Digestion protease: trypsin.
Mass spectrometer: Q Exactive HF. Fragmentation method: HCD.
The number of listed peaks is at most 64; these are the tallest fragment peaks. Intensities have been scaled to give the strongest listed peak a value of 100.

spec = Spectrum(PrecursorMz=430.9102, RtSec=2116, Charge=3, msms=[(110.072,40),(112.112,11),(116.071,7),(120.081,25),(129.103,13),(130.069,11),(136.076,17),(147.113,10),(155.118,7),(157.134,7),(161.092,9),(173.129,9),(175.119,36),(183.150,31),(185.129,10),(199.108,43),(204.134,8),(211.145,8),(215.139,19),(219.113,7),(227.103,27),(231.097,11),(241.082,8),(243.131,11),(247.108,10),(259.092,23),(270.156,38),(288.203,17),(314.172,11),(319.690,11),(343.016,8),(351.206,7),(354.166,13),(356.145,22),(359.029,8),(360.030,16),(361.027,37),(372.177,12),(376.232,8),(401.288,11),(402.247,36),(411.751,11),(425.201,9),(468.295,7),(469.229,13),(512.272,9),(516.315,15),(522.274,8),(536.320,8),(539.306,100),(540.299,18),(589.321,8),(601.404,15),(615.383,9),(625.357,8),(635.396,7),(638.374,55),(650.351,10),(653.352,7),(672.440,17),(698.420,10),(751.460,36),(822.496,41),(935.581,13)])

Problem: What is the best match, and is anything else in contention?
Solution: PEELALVHNLR
Confidence: 99%
Close rivals: none

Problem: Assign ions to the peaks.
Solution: y1 (175.119), y2 (288.203), y3 (402.247), y4 (539.306), y4++ (270.156), y5 (638.374), y5++ (319.690), y6 (751.460), y6++ (376.232), y7 (822.496), y7++ (411.751), y8 (935.581), y8++ (468.295), b2 (227.103), b3 (356.145), b4 (469.229), b6 (653.352), y4-NH3 (522.274), a2 (199.108), a6 (625.357), internal LA-CO (157.134), internal LA (185.129), internal EE-CO (231.097), internal EE-H2O (241.082), internal EE (259.092), internal ELA (314.172), internal EEL-H2O (354.166), internal EEL (372.177), Imm-H (110.072)

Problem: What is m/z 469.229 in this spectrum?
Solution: What appears at m/z 469.229 is b4, namely the first 4 residues (PEEL), charge 1+.